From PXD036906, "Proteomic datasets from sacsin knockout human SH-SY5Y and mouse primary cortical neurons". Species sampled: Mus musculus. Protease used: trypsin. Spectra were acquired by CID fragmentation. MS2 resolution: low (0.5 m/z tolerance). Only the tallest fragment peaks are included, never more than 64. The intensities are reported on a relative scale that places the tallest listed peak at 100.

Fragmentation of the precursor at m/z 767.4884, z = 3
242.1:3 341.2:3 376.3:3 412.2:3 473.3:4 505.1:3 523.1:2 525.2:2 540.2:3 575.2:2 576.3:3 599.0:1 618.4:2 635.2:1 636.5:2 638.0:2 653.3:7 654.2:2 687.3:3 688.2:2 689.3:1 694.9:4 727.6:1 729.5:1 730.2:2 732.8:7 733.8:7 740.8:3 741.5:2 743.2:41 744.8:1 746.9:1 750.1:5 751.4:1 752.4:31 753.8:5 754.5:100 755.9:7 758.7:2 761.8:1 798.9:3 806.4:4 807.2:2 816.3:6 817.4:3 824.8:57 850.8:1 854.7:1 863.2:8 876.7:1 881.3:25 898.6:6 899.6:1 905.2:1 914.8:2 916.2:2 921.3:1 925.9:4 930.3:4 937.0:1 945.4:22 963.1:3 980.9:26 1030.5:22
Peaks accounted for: 376.3: y1 | 473.3: y2 | 743.2: y9 2+ | 824.8: y10 2+ | 881.3: y11 2+ | 945.4: y12 2+ | 980.9: y13 2+ | 1030.5: y14 2+ | 242.1: b2 | 341.2: b3 | 412.2: b4 | 540.2: b5 | 653.3: b6 | 816.3: b7 | 914.8: b14 2+ | 963.1: b15 2+ | 654.2: b6 M+1 | 817.4: b7 M+1
Ranked matches:
* LQVAQLYPIAIFIK(+229.16)PK(+229.16), probability 99%
Modifications: a TMT 6/10/11-plex tag on K14 and a TMT 6/10/11-plex tag on K16 | Precursor mass error: -0.2 ppm | Intensity explained: 49% | Cleavages seen: 8 of 15 | Organism: Mus musculus